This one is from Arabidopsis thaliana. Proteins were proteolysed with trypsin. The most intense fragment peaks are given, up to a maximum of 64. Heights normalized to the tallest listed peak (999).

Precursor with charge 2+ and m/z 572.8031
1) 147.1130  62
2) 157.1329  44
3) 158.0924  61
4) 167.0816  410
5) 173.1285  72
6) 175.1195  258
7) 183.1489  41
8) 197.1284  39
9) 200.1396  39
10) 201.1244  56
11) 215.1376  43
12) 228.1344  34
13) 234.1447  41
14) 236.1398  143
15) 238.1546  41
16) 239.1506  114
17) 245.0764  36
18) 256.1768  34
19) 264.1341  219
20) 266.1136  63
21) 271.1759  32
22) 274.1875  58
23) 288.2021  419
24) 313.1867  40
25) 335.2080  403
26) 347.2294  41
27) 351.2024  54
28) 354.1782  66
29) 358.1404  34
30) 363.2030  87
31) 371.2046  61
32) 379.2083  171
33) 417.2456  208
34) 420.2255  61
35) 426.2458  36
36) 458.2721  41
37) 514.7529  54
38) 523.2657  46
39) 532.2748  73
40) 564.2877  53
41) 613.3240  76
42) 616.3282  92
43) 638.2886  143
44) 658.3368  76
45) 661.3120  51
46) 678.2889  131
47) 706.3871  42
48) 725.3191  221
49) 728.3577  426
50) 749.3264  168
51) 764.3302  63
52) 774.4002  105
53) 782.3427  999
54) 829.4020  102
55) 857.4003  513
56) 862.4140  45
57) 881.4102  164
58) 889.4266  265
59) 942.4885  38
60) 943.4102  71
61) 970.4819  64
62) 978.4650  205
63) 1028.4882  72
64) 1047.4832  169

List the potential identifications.
VRDIEDEIR [almost certain]

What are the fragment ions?
175.1195 (y1+ +R), 288.2021 (y2+ +I), 417.2456 (y3+ +E), 532.2748 (y4+ +D), 661.3120 (y5+ +E), 774.4002 (y6+ +I), 889.4266 (y7+ +D), 523.2657 (y8++ +R), 256.1768 (b2+ +VR), 371.2046 (b3+ +D), 613.3240 (b5+ +IE), 728.3577 (b6+ +D), 857.4003 (b7+ +E), 970.4819 (b8+ +I), 158.0924 (y1-NH3+), 271.1759 (y2-NH3+), 1028.4882 (y8-NH3+), 514.7529 (y8-NH3++), 239.1506 (b2-NH3+), 354.1782 (b3-NH3+), 829.4020 (a7+), 942.4885 (a8+), 564.2877 (prec-NH3++)

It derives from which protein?
26S proteasome regulatory subunit 7 homolog A (RPT1A, Q9SSB5), residues 2 to 10.